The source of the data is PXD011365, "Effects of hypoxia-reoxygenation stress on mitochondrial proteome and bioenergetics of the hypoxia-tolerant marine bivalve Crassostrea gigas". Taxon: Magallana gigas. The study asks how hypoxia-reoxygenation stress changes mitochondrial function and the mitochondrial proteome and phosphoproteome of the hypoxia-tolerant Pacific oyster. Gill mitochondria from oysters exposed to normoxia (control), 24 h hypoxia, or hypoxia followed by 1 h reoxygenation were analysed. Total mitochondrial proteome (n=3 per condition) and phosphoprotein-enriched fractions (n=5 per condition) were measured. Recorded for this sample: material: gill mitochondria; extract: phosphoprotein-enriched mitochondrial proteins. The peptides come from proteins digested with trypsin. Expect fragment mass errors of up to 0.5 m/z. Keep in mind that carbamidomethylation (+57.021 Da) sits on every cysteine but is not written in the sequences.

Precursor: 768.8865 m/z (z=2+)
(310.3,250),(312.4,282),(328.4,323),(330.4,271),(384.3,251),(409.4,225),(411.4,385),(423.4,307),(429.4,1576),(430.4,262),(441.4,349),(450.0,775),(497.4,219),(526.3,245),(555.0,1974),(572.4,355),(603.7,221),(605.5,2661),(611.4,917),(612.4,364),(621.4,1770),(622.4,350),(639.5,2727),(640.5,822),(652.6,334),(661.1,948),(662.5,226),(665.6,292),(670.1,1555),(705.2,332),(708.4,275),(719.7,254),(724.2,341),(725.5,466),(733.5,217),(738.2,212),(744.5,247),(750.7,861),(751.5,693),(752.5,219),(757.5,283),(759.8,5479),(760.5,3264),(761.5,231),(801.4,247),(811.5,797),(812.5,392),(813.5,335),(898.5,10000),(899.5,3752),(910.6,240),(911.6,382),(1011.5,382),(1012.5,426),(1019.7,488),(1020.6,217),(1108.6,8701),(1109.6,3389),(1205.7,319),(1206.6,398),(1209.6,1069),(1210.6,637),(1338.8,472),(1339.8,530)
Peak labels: y3 +SFR = 409.4, y4 +Y = 572.4, y6 +GD = 744.5, y7 +G = 801.4, y8 +P = 898.5, y9 +L = 1011.5, y10 +P = 1108.6, y10 2+ = 555.0, y11 +T = 1209.6, y11 2+ = 605.5, y12 +E = 1338.8, y12 2+ = 670.1, b3 +VVE = 328.4, b4 +T = 429.4, b5 +P = 526.3, b6 +L = 639.5, y12-H2O 2+ = 661.1, b3-H2O = 310.3, b4-H2O = 411.4, b6-H2O = 621.4, a6 = 611.4, precursor-H2O 2+ = 759.8, b4 iso1 = 430.4, b6 iso1 = 640.5, y8 iso1 = 899.5, y10 iso1 = 1109.6, y11 iso1 = 1210.6
Assignment: VVETPLPGGDYSFR
Chance of being right: 0.99
Close rivals: none close
Precursor mass error: -2.3 ppm; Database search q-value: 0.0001; Neutral mass: 1535.758 Da; Stretches of unproven order: G9-D10, S12-R14